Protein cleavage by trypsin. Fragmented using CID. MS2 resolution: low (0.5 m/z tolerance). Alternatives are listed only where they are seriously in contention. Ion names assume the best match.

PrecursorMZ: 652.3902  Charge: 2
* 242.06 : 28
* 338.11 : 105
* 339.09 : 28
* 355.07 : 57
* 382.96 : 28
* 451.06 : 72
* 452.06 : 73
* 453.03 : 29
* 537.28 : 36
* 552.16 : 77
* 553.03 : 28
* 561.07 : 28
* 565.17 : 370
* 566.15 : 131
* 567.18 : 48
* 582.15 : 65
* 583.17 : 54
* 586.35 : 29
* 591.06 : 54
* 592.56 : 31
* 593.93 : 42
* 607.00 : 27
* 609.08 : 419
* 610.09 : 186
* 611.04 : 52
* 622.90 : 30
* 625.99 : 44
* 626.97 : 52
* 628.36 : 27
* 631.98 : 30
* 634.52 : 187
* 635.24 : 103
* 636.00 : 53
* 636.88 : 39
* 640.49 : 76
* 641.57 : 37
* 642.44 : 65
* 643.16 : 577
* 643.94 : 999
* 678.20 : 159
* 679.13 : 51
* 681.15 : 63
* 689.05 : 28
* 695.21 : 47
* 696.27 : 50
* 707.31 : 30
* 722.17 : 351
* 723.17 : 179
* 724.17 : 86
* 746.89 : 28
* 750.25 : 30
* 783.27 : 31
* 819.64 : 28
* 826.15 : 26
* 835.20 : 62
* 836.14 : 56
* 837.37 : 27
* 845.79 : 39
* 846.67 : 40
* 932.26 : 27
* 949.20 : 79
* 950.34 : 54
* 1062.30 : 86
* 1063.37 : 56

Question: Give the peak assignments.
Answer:
m/z 552.16: y4+
m/z 609.08: y5+ +G
m/z 722.17: y6+ +L
m/z 1062.30: y9+ +LNI
m/z 242.06: b2+ +QL
m/z 355.07: b3+ +L
m/z 582.15: b5+ +NI
m/z 695.21: b6+ +L
m/z 591.06: y5-H2O+
m/z 452.06: b4-NH3+
m/z 565.17: b5-NH3+
m/z 678.20: b6-NH3+
m/z 338.11: y2+ or b3-NH3+
m/z 643.16: precursor-H2O++
m/z 453.03: b4-NH3+ iso1
m/z 553.03: y4+ iso1
m/z 566.15: b5-NH3+ iso1
m/z 610.09: y5+ iso1
m/z 679.13: b6-NH3+ iso1
m/z 723.17: y6+ iso1
m/z 1063.37: y9+ iso1

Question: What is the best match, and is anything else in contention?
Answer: QLLNILGTIYR, high

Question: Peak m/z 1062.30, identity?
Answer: m/z 1062.30, ion y9+, the last 9 residues (LNILGTIYR), charge 1+.

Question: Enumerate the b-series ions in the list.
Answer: b2, b3, b5 and b6.

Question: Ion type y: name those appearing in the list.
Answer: y4, y5, y6 and y9.

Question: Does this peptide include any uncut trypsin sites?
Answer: Zero.